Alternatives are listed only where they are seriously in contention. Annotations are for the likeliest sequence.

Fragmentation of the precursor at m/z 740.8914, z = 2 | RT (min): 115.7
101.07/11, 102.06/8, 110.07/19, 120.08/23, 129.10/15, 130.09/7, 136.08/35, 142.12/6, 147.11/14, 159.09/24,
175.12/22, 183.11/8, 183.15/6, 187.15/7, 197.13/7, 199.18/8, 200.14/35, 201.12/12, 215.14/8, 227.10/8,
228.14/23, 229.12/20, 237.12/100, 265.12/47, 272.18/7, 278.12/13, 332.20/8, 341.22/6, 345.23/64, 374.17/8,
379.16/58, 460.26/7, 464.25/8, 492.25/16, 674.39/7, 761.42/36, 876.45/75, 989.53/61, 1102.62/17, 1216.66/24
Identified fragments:
y1 +R 175.12
y3 +GI 345.23
y4 +D 460.26
y6 +TI 674.39
y7 +S 761.42
y8 +D 876.45
y9 +I 989.53
y10 +L 1102.62
y11 +N 1216.66
b2 +TY 265.12
b3 +N 379.16
b4 +L 492.25
a2 237.12
a4 464.25
int. TI-CO 187.15
int. TI-H2O 197.13
int. NL-CO 200.14
int. ID-CO 201.12
int. TI 215.14
int. NL 228.14
int. ID 229.12
int. YN 278.12
int. NLI 341.22
immonium Y 136.08
Best hit: TYNLIDSTIDGIR
P(correct): 99%
Also possible: nothing close
Mods: none | Share of listed intensity explained: 80% | Cleavages seen: 9 of 12 | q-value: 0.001 | Source protein: Mitochondrial import inner membrane translocase subunit TIM23 (TIM23, Q59YG5) | Position in protein: 155-167 | Species: Candida albicans | Measured neutral mass: 1479.768 Da

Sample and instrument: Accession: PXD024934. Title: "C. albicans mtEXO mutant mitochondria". Organism(s): Candida albicans. The sample: material: isolated mitochondria; extract: FASP trypsin digest. Enzyme used for proteolysis: trypsin. Tandem mass spectra were obtained on LTQ Orbitrap Elite by means of HCD fragmentation.